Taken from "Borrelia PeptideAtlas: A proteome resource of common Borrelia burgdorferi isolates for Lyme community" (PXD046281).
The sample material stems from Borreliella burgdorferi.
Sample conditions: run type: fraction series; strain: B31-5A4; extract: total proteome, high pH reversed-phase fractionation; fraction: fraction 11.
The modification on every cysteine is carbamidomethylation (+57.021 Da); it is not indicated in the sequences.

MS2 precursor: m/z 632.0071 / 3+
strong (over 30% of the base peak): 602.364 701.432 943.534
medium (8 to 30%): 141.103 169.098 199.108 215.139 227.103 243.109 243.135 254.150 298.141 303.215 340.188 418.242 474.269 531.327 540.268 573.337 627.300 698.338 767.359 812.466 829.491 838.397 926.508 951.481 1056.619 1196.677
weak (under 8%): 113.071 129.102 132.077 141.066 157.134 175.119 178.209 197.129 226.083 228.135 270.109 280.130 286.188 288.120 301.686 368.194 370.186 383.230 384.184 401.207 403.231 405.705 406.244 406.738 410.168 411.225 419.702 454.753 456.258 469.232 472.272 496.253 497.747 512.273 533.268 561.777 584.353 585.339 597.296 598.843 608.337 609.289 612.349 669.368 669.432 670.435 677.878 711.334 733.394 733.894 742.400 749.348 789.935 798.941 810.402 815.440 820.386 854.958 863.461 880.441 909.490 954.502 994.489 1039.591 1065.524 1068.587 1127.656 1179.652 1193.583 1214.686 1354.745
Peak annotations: no ion series assigned
Peptide matches: no reliable match